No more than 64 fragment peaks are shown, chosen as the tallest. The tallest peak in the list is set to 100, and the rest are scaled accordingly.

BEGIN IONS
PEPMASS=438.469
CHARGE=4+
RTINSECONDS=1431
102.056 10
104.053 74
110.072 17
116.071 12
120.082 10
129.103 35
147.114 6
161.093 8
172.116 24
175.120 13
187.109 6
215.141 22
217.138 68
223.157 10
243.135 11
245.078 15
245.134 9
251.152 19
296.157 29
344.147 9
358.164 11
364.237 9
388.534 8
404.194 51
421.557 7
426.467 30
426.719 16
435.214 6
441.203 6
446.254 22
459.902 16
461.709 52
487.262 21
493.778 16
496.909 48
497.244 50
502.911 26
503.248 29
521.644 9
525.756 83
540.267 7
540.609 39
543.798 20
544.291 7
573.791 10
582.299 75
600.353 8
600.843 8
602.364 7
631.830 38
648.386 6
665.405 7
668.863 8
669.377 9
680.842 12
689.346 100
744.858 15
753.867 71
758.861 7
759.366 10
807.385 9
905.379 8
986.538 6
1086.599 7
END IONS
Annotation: 102.056 E immonium, 104.053 M immonium, 175.120 y1, 215.141 internal IE-CO, 217.138 a2, 243.135 internal IE, 245.078 internal ED, 245.134 b2, 296.157 y4++, 344.147 internal EDV, 358.164 internal IED, 388.534 y9+++, 404.194 y6++, 421.557 y10+++, 459.902 y11+++, 461.709 y7++, 502.911 y12+++, 503.248 y12+++ isotope, 525.756 y8++, 540.609 y13+++, 573.791 y9-NH3++, 582.299 y9++, 631.830 y10++, 689.346 y11++, 744.858 y12-H2O++, 753.867 y12++, 807.385 y6, 905.379 y7-NH3
Best hit: MIEDVLKDSEERMR (high, 99%)
Modified residues: none | Chemical formula: C71H123N21O26S2 | Matched intensity: 64% | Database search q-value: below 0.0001 | From protein: Ribosome-recycling factor (frr, A0A8S0WHA8) | Position in protein: 1-14 | Measured neutral mass: 1749.847 Da | Residues the ladder does not order: S9-E10, E11-M13

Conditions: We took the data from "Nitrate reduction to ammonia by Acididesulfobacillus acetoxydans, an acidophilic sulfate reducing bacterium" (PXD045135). Species: Acididesulfobacillus acetoxydans. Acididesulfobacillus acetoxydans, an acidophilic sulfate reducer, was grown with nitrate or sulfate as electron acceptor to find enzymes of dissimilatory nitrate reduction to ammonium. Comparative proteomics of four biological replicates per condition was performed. Experimental condition: strain: DSM 29876; material: cells; medium: anoxic basal medium with glycerol and yeast extract; time: mid-exponential phase; treatment: nitrate as electron acceptor (20 mM nitrate). The peptides come from proteins digested with trypsin. Fragment spectra were generated by HCD and measured on Orbitrap Exploris 480.